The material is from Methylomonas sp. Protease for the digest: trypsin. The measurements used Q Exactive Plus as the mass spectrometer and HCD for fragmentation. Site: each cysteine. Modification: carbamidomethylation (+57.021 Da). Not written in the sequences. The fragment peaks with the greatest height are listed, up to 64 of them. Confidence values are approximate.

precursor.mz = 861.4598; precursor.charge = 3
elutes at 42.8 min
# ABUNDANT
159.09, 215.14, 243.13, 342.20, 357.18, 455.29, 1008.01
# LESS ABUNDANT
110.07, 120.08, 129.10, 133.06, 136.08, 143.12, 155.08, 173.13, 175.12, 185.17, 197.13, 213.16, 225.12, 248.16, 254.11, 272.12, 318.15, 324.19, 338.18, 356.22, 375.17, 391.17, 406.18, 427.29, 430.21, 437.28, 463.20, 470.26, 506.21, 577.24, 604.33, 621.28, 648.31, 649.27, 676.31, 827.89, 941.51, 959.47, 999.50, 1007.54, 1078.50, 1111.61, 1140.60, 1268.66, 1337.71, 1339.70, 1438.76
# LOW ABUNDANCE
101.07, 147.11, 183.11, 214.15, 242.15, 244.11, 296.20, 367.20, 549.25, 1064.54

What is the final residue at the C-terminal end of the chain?
K = lysine.

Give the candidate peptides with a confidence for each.
EIVIIPGYGMAVAQAQHTVNEITK (99%)

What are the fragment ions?
342.20  b3
243.13  b2
215.14  a2
1008.01  y19++
357.18  int NEI
455.29  b4
324.19  b3-H2O
1339.70  y12
577.24  int PGYGMA
213.16  int IV
155.08  int PG
185.17  int IV-CO
338.18  int HTV
136.08  immonium Y
129.10  y1-H2O
248.16  y2
1140.60  y10
110.07  immonium H
941.51  y8
506.21  int PGYGM
427.29  a4
225.12  b2-H2O
1438.76  y13
437.28  b4-H2O
604.33  y5
999.50  y19-NH3++
375.17  int PGYG
318.15  int PGY
1268.66  y11
959.47  y18++
1064.54  y20++
242.15  int AVA
101.07  immonium Q
147.11  y1

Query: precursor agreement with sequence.
The deviation from the calculated m/z of 861.4597 is +0.1 ppm.

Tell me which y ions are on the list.
y1, y2, y5, y8, y10, y11, y12, y13, y18, y19 and y20.

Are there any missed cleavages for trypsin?
No missed sites.